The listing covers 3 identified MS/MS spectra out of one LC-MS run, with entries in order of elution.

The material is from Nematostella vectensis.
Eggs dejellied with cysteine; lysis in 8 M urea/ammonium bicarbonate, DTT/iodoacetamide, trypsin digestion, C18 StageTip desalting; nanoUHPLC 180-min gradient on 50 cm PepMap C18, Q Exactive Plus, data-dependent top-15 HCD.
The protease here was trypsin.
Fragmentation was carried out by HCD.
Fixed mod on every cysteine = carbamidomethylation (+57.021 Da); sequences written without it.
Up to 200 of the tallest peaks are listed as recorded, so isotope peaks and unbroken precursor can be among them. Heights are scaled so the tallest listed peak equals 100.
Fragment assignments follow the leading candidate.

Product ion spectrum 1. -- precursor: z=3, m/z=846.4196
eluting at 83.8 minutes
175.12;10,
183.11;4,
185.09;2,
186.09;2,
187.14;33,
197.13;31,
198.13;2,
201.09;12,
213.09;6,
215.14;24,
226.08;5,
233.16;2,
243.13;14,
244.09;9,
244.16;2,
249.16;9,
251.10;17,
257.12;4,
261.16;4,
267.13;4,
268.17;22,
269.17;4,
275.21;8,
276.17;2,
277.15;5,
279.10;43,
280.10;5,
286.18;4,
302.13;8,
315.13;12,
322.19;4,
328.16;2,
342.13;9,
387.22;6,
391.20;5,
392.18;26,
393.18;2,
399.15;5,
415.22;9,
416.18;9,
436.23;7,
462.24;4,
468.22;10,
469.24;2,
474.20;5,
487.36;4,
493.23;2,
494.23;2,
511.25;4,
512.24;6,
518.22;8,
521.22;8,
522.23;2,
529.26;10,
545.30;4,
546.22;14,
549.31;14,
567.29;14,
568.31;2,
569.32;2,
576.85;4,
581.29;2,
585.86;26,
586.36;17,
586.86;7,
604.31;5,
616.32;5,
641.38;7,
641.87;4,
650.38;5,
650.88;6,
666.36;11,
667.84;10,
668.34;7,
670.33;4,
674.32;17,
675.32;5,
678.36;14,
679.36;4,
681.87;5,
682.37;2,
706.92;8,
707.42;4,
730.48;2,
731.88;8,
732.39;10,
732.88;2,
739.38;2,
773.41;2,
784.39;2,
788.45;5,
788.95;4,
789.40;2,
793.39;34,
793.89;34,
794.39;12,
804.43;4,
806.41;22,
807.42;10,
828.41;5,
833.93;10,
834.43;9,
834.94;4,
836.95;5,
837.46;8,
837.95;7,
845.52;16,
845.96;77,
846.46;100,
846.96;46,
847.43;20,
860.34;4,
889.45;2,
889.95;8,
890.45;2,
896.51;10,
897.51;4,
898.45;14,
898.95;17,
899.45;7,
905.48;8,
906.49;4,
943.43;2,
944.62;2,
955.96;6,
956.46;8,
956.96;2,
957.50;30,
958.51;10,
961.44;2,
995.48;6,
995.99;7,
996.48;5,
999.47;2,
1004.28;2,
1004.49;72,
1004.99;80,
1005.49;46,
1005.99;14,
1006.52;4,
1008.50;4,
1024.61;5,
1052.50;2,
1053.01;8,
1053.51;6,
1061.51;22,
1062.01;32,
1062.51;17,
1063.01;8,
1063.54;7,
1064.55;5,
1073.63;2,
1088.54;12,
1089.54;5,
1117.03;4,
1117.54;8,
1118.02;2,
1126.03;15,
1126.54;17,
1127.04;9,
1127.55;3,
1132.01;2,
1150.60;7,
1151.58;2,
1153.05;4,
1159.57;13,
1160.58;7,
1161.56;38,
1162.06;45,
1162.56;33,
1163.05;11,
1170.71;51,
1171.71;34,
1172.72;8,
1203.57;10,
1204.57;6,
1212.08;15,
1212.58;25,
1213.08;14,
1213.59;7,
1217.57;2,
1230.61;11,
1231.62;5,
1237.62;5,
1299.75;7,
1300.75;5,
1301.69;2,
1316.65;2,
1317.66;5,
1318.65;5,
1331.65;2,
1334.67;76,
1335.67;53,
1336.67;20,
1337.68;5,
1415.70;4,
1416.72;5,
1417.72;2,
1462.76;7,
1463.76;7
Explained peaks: {"175.12": "y1 +R", "322.19": "y2 +F", "436.23": "y3 +N", "549.31": "y4 +L", "678.36": "y5 +E", "806.41": "y6 +Q", "905.48": "y7 +V", "1006.52": "y8 +T", "1063.54": "y9 +G", "1150.60": "y10 +S", "1237.62": "y11 +S", "1334.67": "y12 +P", "667.84": "y12²⁺", "1462.76": "y13 +K", "731.88": "y13²⁺", "833.93": "y15²⁺ +GF", "898.45": "y16²⁺ +E", "955.96": "y17²⁺ +D", "1004.49": "y18²⁺ +P", "1061.51": "y19²⁺ +N", "1126.03": "y20²⁺ +E", "1161.56": "y21²⁺ +A", "1212.08": "y22²⁺ +T", "215.14": "b2 +IT", "286.18": "b3 +A", "415.22": "b4 +E", "529.26": "b5 +N", "789.40": "y6-NH3", "567.29": "y10-NH3²⁺", "1316.65": "y12-H2O", "1317.66": "y12-NH3", "889.45": "y16-H2O²⁺", "889.95": "y16-NH3²⁺", "995.48": "y18-H2O²⁺", "1052.50": "y19-H2O²⁺", "1053.01": "y19-NH3²⁺", "1117.03": "y20-H2O²⁺", "1153.05": "y21-NH3²⁺", "1203.57": "y22-NH3²⁺", "197.13": "b2-H2O", "268.17": "b3-H2O", "511.25": "b5-H2O", "512.24": "b5-NH3", "187.14": "a2", "387.22": "a4", "185.09": "internal PS", "201.09": "internal AE", "213.09": "internal PD", "226.08": "internal EN-H2O", "243.13": "internal EL", "244.09": "internal EN", "276.17": "internal FK", "302.13": "internal TAE", "315.13": "internal AEN", "342.13": "internal PDE", "399.15": "internal PDEG", "416.18": "internal TAEN", "462.24": "internal EGFK", "546.22": "internal PDEGF", "674.32": "internal PDEGFK", "198.13": "b2-H2O 13C", "269.17": "b3-H2O 13C", "668.34": "y12²⁺ 13C", "675.32": "internal PDEGFK 13C", "679.36": "y5 13C", "732.39": "y13²⁺ 13C", "807.42": "y6 13C", "834.43": "y15²⁺ 13C", "834.94": "y15²⁺ 13C2", "890.45": "y16-NH3²⁺ 13C", "898.95": "y16²⁺ 13C", "899.45": "y16²⁺ 13C2", "906.49": "y7 13C", "956.46": "y17²⁺ 13C", "956.96": "y17²⁺ 13C2", "1004.99": "y18²⁺ 13C", "1005.49": "y18²⁺ 13C2", "1005.99": "y18²⁺ 13C3", "1053.51": "y19-NH3²⁺ 13C", "1062.01": "y19²⁺ 13C", "1062.51": "y19²⁺ 13C2", "1063.01": "y19²⁺ 13C3", "1064.55": "y9 13C", "1117.54": "y20-H2O²⁺ 13C", "1126.54": "y20²⁺ 13C", "1127.04": "y20²⁺ 13C2", "1162.06": "y21²⁺ 13C", "1162.56": "y21²⁺ 13C2", "1163.05": "y21²⁺ 13C3", "1212.58": "y22²⁺ 13C", "1213.08": "y22²⁺ 13C2", "1213.59": "y22²⁺ 13C3", "1318.65": "y12-NH3 13C", "1335.67": "y12 13C", "1336.67": "y12 13C2", "1337.68": "y12 13C3", "1463.76": "y13 13C"}
Best match: ITAENPDEGFKPSSGTVQELNFR isolated at M+1, confident, 99%
Explained intensity: 57%
Backbone bonds with an ion: 21 of 22
Observed mass: 2536.237 Da (M+1 peak)
Stretches of unproven order: G9-F10

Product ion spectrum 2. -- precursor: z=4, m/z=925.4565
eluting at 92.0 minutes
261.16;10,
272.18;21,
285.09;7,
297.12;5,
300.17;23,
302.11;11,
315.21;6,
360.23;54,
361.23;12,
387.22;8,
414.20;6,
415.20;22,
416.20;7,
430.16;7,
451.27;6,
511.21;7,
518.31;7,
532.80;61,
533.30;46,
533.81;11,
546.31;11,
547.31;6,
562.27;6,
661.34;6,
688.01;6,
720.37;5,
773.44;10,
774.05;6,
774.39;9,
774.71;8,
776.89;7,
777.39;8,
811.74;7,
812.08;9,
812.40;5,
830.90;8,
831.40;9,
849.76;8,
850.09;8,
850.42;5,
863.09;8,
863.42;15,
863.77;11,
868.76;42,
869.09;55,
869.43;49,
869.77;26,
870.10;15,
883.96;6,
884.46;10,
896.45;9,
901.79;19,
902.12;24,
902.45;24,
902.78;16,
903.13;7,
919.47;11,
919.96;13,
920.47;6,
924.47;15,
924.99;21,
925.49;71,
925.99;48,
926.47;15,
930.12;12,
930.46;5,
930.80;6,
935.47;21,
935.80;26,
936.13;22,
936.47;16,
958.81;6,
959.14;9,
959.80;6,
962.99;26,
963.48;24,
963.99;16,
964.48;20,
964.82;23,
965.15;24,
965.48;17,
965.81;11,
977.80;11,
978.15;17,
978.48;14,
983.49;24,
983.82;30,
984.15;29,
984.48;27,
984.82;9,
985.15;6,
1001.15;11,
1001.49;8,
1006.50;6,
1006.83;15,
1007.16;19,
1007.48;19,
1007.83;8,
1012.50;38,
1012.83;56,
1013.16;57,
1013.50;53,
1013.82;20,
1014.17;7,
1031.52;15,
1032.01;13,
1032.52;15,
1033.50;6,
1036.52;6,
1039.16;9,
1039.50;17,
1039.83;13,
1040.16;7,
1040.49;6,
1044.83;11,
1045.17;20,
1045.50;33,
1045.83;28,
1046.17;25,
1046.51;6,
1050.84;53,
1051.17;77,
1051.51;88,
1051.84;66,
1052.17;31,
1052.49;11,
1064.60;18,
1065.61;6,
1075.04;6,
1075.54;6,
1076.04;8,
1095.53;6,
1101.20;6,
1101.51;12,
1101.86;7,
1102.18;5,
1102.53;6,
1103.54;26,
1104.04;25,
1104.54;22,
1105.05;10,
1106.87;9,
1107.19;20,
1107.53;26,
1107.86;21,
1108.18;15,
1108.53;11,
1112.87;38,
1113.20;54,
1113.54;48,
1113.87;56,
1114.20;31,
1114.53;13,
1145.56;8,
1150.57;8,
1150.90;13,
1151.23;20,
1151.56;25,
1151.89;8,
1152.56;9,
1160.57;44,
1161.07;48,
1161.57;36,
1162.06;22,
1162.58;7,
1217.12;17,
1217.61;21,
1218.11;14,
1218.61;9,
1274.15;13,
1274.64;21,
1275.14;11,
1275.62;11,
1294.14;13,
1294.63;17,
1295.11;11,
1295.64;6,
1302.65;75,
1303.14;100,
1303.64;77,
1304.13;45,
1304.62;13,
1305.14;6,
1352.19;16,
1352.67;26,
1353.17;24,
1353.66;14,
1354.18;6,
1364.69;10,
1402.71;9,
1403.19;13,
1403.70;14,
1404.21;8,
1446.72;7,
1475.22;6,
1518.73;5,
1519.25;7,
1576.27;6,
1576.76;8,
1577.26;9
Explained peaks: {"773.44": "y6", "387.22": "y6²⁺", "451.27": "y7²⁺ +K", "1064.60": "y8 +Y", "532.80": "y8²⁺", "776.89": "y12²⁺", "883.96": "y14²⁺ +TI", "919.47": "y15²⁺ +A", "962.99": "y16²⁺ +S", "1031.52": "y17²⁺ +H", "688.01": "y17³⁺", "1075.04": "y18²⁺ +S", "1103.54": "y19²⁺ +G", "1160.57": "y20²⁺ +N", "774.05": "y20³⁺", "1217.12": "y21²⁺ +L", "811.74": "y21³⁺", "849.76": "y22³⁺ +N", "1302.65": "y23²⁺ +G", "868.76": "y23³⁺", "1352.19": "y24²⁺ +V", "901.79": "y24³⁺", "1402.71": "y25²⁺ +T", "935.47": "y25³⁺", "983.49": "y27³⁺ +GS", "1012.50": "y28³⁺ +S", "1050.84": "y29³⁺ +D", "1112.87": "y30³⁺ +W", "1150.57": "y31³⁺ +L", "360.23": "b3 +VFL", "546.31": "b4 +W", "661.34": "b5 +D", "1294.14": "y23-NH3²⁺", "518.31": "a4", "261.16": "internal FL", "272.18": "internal LW-CO", "300.17": "internal LW", "302.11": "internal WD", "415.20": "internal LWD", "562.27": "internal FLWD", "361.23": "b3 13C", "416.20": "internal LWD 13C", "533.30": "y8²⁺ 13C", "533.81": "y8²⁺ 13C2", "547.31": "b4 13C", "774.39": "y20³⁺ 13C", "777.39": "y12²⁺ 13C", "812.08": "y21³⁺ 13C", "812.40": "y21³⁺ 13C2", "850.09": "y22³⁺ 13C", "850.42": "y22³⁺ 13C2", "869.09": "y23³⁺ 13C", "869.43": "y23³⁺ 13C2", "869.77": "y23³⁺ 13C3", "884.46": "y14²⁺ 13C", "902.12": "y24³⁺ 13C", "902.45": "y24³⁺ 13C2", "902.78": "y24³⁺ 13C3", "919.96": "y15²⁺ 13C", "920.47": "y15²⁺ 13C2", "935.80": "y25³⁺ 13C", "936.13": "y25³⁺ 13C2", "936.47": "y25³⁺ 13C3", "963.48": "y16²⁺ 13C", "963.99": "y16²⁺ 13C2", "983.82": "y27³⁺ 13C", "984.15": "y27³⁺ 13C2", "984.48": "y27³⁺ 13C3", "1012.83": "y28³⁺ 13C", "1013.16": "y28³⁺ 13C2", "1013.50": "y28³⁺ 13C3", "1051.17": "y29³⁺ 13C", "1051.51": "y29³⁺ 13C2", "1051.84": "y29³⁺ 13C3", "1065.61": "y8 13C", "1075.54": "y18²⁺ 13C", "1076.04": "y18²⁺ 13C2", "1104.04": "y19²⁺ 13C", "1104.54": "y19²⁺ 13C2", "1105.05": "y19²⁺ 13C3", "1113.20": "y30³⁺ 13C", "1113.54": "y30³⁺ 13C2", "1113.87": "y30³⁺ 13C3", "1150.90": "y31³⁺ 13C", "1151.23": "y31³⁺ 13C2", "1151.56": "y31³⁺ 13C3", "1161.07": "y20²⁺ 13C", "1161.57": "y20²⁺ 13C2", "1162.06": "y20²⁺ 13C3", "1217.61": "y21²⁺ 13C", "1218.11": "y21²⁺ 13C2", "1218.61": "y21²⁺ 13C3", "1303.14": "y23²⁺ 13C", "1303.64": "y23²⁺ 13C2", "1304.13": "y23²⁺ 13C3"}
Best match: VFLWDSGSTVGNLNGSHSATINCVDYKPTRPFR isolated at M+3, fairly confident, 90%; VFLWDSGSTVGN(deam)LNGSHSATINCVDYKPTRPFR isolated at M+2, doubtful, 5%
Explained intensity: 64%
Backbone bonds with an ion: 21 of 32
Observed mass: 3697.797 Da (M+3 peak)
Stretches of unproven order: V1-F2, G7-S8, T20-I21, N22-D25, P28-R33

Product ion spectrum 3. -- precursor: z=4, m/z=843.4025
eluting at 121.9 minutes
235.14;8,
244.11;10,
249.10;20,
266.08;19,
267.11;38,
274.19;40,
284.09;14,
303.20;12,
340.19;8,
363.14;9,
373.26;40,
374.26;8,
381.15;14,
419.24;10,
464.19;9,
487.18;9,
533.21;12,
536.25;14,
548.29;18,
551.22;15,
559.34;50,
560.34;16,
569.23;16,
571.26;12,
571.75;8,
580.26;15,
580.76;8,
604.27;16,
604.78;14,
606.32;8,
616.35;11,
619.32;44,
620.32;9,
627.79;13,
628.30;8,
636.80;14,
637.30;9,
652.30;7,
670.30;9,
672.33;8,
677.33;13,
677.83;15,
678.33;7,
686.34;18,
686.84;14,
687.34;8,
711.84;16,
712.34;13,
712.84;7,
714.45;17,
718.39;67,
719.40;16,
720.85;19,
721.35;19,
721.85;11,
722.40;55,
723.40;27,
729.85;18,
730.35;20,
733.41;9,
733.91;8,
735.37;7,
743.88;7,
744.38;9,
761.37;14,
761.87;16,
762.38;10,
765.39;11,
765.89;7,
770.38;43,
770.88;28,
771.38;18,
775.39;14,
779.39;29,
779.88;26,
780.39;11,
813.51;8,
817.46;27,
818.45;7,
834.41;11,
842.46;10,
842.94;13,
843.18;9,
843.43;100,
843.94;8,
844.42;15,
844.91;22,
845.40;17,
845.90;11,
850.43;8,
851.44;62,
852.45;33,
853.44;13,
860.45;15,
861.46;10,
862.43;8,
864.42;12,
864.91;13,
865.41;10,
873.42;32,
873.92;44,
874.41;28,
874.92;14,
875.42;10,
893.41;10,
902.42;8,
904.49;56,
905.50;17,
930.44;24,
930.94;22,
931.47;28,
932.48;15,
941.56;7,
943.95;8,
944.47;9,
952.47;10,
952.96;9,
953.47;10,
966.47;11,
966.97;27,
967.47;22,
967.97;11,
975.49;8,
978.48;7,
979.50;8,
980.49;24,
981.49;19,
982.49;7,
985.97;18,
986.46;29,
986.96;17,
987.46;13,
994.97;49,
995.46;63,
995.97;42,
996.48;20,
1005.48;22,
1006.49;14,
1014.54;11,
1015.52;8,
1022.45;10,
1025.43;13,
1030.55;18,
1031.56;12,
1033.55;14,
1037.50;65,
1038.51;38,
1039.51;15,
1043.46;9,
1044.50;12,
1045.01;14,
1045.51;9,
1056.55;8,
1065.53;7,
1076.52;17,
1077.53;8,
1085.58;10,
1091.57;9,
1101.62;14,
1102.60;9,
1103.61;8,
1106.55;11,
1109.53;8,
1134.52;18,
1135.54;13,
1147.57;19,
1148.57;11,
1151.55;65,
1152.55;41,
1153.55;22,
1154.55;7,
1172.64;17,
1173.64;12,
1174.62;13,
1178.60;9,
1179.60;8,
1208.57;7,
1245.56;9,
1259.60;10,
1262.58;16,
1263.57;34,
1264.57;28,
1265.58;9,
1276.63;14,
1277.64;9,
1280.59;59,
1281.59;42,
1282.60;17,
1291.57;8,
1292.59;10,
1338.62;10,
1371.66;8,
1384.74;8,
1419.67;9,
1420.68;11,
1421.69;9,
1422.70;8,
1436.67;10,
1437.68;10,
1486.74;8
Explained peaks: {"274.19": "y2 +VR", "373.26": "y3 +V", "559.34": "y4 +W", "722.40": "y5 +Y", "851.44": "y6 +E", "980.49": "y7 +E", "1037.50": "y8 +G", "1151.55": "y9 +N", "1280.59": "y10 +E", "1436.67": "y12 +GV", "267.11": "b2 +EH", "381.15": "b3 +N", "569.23": "b5 +TS", "1022.45": "b9", "580.26": "b10²⁺ +H", "636.80": "b11²⁺ +I", "1371.66": "b12 +V", "686.34": "b12²⁺", "729.85": "b13²⁺ +S", "779.39": "b14²⁺ +V", "873.42": "b16²⁺ +MG", "966.47": "b17²⁺ +W", "994.97": "b18²⁺ +G", "1044.50": "b19²⁺ +V", "834.41": "y6-NH3", "1134.52": "y9-NH3", "1262.58": "y10-H2O", "1263.57": "y10-NH3", "1419.67": "y12-NH3", "249.10": "b2-H2O", "363.14": "b3-H2O", "464.19": "b4-H2O", "551.22": "b5-H2O", "571.26": "b10-H2O²⁺", "627.79": "b11-H2O²⁺", "677.33": "b12-H2O²⁺", "720.85": "b13-H2O²⁺", "770.38": "b14-H2O²⁺", "864.42": "b16-H2O²⁺", "985.97": "b18-H2O²⁺", "986.46": "b18-NH3²⁺", "244.11": "internal GW", "340.19": "internal PEI", "548.29": "internal YWVV", "374.26": "y3 13C", "560.34": "y4 13C", "580.76": "b10²⁺ 13C", "637.30": "b11²⁺ 13C", "677.83": "b12-H2O²⁺ 13C", "678.33": "b12-H2O²⁺ 13C2", "686.84": "b12²⁺ 13C", "687.34": "b12²⁺ 13C2", "721.35": "b13-H2O²⁺ 13C", "721.85": "b13-H2O²⁺ 13C2", "723.40": "y5 13C", "770.88": "b14-H2O²⁺ 13C", "779.88": "b14²⁺ 13C", "780.39": "b14²⁺ 13C2", "852.45": "y6 13C", "853.44": "y6 13C2", "864.91": "b16-H2O²⁺ 13C", "865.41": "b16-H2O²⁺ 13C2", "873.92": "b16²⁺ 13C", "874.41": "b16²⁺ 13C2", "874.92": "b16²⁺ 13C3", "966.97": "b17²⁺ 13C", "967.47": "b17²⁺ 13C2", "967.97": "b17²⁺ 13C3", "981.49": "y7 13C", "982.49": "y7 13C2", "986.96": "b18-NH3²⁺ 13C", "987.46": "b18-NH3²⁺ 13C2", "995.46": "b18²⁺ 13C", "995.97": "b18²⁺ 13C2", "996.48": "b18²⁺ 13C3", "1038.51": "y8 13C", "1039.51": "y8 13C2", "1045.01": "b19²⁺ 13C", "1045.51": "b19²⁺ 13C2", "1152.55": "y9 13C", "1153.55": "y9 13C2", "1154.55": "y9 13C3", "1264.57": "y10-NH3 13C", "1265.58": "y10-NH3 13C2", "1281.59": "y10 13C", "1282.60": "y10 13C2", "1437.68": "y12 13C"}
Best match: EHNTSPEINHIVSVMGWGVENGEEYWVVR isolated at M+3, confident, 99%
Explained intensity: 56%
Backbone bonds with an ion: 21 of 28
Observed mass: 3369.581 Da (M+3 peak)
Stretches of unproven order: E1-H2, T4-S5, P6-N9, M15-G16, V28-R29